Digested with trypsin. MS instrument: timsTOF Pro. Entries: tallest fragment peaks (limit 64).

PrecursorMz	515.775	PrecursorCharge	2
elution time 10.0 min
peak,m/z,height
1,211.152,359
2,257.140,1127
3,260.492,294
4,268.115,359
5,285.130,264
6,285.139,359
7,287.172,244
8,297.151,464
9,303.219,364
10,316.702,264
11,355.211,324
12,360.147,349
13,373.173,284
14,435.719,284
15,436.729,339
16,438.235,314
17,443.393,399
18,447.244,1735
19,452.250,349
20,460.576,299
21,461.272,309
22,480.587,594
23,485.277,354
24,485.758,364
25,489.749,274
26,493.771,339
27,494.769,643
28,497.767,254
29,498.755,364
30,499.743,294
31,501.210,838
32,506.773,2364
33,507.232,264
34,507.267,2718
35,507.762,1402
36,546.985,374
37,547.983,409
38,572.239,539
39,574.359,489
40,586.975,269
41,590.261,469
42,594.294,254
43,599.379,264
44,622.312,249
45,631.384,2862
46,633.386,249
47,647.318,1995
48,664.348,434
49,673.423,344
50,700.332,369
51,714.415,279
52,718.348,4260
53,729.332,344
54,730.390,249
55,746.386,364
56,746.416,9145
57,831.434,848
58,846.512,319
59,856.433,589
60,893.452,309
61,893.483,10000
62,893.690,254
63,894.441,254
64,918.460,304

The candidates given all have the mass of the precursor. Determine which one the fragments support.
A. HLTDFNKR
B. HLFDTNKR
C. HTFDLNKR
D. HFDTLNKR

D. A count of matched b and y ions gives 4 for A, 4 for B, 5 for C and 8 for D.

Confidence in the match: 98%
Peaks accounted for:
| m/z | ion |
|---|---|
| 893.483 | y7 |
| 746.416 | y6 |
| 631.384 | y5 |
| 507.267 | p-NH3++ |
| 506.773 | p-H2O++ |
| 447.244 | y7++ |
| 257.140 | a2 |
| 501.210 | b4 |
| 856.433 | b7 |
| 303.219 | y2 |
| 285.139 | b2 |
| 438.235 | y7-H2O++ |